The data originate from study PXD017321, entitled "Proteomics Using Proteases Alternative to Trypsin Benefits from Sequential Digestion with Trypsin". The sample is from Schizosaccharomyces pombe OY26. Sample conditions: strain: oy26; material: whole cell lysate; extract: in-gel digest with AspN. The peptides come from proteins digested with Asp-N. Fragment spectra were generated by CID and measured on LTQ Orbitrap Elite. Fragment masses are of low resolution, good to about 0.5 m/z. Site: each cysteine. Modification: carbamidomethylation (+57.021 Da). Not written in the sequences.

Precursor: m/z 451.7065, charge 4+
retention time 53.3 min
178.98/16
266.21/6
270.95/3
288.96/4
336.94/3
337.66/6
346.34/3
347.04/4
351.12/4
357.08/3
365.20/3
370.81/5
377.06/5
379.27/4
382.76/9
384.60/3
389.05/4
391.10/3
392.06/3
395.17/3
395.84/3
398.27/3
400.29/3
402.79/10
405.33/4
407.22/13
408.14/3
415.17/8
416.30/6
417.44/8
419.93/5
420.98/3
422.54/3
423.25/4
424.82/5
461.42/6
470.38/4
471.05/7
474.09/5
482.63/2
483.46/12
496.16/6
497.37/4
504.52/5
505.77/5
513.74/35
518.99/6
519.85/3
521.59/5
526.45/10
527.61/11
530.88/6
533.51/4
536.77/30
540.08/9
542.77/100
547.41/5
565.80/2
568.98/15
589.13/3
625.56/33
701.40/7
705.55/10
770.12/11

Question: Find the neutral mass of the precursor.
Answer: Multiplying (m/z − 1.00728) by 4 gives a neutral mass of 1802.797 Da.

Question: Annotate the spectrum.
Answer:
178.98 y1
266.21 y2
382.76 b6²⁺
395.17 y3
400.29 a3
417.44 b10³⁺
513.74 b12³⁺
542.77 b13³⁺
568.98 b9²⁺
625.56 b10²⁺
705.55 b11²⁺
770.12 b12²⁺

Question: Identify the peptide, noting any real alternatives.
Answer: DRRQAHLCVLCESC
Confidence: almost certain, 99%
Other contenders: none

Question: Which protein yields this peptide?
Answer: Small ribosomal subunit protein eS12A (rps1201, O14062), residues 58 to 71; number of other genes with the same peptide: 1.

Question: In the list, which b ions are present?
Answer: b6, b9, b10, b11, b12 and b13.

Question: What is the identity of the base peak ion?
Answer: For m/z 542.77, the assignment is b13³⁺: the first 13 residues (DRRQAHLCVLCES), charge 3+.